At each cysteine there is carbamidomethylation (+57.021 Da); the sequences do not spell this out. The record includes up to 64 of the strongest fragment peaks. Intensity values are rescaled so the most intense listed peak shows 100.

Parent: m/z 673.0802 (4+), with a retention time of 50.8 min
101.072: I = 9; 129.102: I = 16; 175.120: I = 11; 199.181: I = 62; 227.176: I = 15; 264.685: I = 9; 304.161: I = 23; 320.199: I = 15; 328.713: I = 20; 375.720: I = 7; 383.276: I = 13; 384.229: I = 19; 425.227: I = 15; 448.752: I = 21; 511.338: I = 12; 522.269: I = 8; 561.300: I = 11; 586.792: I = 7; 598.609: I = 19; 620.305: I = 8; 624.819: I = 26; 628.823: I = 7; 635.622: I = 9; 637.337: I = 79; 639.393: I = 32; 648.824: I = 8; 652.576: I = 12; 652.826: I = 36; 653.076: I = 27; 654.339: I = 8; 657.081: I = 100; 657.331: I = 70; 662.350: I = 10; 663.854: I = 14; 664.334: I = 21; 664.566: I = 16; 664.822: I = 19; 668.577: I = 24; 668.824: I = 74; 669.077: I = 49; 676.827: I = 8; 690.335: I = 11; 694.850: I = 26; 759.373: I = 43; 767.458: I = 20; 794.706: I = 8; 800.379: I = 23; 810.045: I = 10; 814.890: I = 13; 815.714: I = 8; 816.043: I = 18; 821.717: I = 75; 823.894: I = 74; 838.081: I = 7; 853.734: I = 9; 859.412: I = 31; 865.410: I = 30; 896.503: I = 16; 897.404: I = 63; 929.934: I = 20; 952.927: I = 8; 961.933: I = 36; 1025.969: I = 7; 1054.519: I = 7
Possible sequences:
* LIRQQQEM(ox)EEDQRWLEKEER	0.99
PTMs: oxidation on M8
Error: -0.3 ppm
Matched intensity: 76%
Measured neutral mass: 2688.292 Da
Fragment matches: immonium Q 101.072; y1 175.120; a2 199.181; b2 227.176; y2 304.161; b5^2 320.199; b6-NH3^2 375.720; b3 383.276; b6^2 384.229; y9^3 425.227; b7^2 448.752; b4 511.338; b8^2 522.269; y4 561.300; b9^2 586.792; y13^3 598.609; y9-NH3^2 628.823; y9^2 637.337; b5 639.393; p-CH4SO^4 657.081; p-CH4SO^4 isotope 657.331; p-H2O^4 668.577; p-NH3^4 668.824; p-NH3^4 isotope 669.077; y10^2 694.850; y11^2 759.373; b6 767.458; y12-H2O^2 814.890; y18^3 821.717; y12^2 823.894; y19^3 859.412; y13-CH4SO^2 865.410; b7 896.503; y13^2 897.404; y14-CH4SO^2 929.934; y14-H2O^2 952.927; y14^2 961.933; y15^2 1025.969

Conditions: The sample was prepared from Homo sapiens. Recorded for this sample: material: cultured breast cancer cells. Cleavage enzyme: trypsin. The fragmentation method was HCD.